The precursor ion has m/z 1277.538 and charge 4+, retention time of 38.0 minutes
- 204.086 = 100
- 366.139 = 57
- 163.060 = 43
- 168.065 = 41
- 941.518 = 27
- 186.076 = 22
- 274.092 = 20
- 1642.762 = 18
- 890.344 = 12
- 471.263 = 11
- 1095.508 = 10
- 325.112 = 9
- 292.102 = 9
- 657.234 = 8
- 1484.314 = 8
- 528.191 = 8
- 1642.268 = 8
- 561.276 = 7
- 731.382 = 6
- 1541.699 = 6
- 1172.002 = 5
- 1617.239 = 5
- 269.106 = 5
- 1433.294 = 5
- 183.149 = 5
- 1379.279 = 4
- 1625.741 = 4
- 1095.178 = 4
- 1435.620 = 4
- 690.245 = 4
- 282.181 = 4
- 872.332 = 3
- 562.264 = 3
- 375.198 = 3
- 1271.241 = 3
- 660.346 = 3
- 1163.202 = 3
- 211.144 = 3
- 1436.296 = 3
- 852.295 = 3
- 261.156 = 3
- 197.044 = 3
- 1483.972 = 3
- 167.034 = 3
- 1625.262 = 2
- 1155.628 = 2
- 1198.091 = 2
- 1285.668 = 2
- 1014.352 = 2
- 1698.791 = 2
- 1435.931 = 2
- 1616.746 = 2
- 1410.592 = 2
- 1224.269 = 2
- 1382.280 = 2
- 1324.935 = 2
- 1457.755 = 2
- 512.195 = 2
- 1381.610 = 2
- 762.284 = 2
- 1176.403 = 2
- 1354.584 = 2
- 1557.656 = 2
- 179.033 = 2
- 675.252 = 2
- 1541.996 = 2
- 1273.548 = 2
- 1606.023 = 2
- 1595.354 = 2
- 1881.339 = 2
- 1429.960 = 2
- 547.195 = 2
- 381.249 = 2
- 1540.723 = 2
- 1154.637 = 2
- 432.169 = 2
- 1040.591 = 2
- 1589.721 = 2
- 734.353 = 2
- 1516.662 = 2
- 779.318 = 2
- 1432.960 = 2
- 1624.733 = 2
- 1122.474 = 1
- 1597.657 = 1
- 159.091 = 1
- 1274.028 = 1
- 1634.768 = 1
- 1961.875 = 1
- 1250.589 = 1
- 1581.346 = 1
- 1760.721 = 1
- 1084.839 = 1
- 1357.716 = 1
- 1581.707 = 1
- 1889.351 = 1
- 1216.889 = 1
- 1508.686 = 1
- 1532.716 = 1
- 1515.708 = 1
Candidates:
1. MHYDQSQPPYYNVTAMNVPIAVWNGGK carrying about 2027 Da of N-glycan of unsettled composition, 90%
Measured neutral mass: 5106.123 Da
Identified fragments:
y3: 261.156
y4: 375.198
y5: 561.276
y6: 660.346
y7: 731.382
y9: 941.518
y9(2+): 471.263
y10: 1040.591
y11: 1154.637
y12: 1285.668
y14: 1457.755
b2: 269.106
b3: 432.169
b4: 547.195
b5: 675.252
b6: 762.284
b7: 890.344
b7-H2O: 872.332
oxonium HexNAc-2H2O: 168.065
oxonium HexNAc-H2O: 186.076
oxonium HexNAc: 204.086
oxonium HexHexNAc: 366.139
oxonium Hex2HexNAc: 528.191
Y1(3+): 1095.178
Y3(3+): 1216.889
Y0(2+): 1540.723
Y1(2+): 1642.268
internal-PI-CO: 183.149
internal-PI: 211.144
internal-PIA: 282.181
internal-VPIA: 381.249
internal-PPYYNV: 734.353
imm(W): 159.091
Y1(3+) iso1: 1095.508
Y1(2+) iso1: 1642.762

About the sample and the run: Proteolytic enzyme: trypsin. Fragmentation: HCD.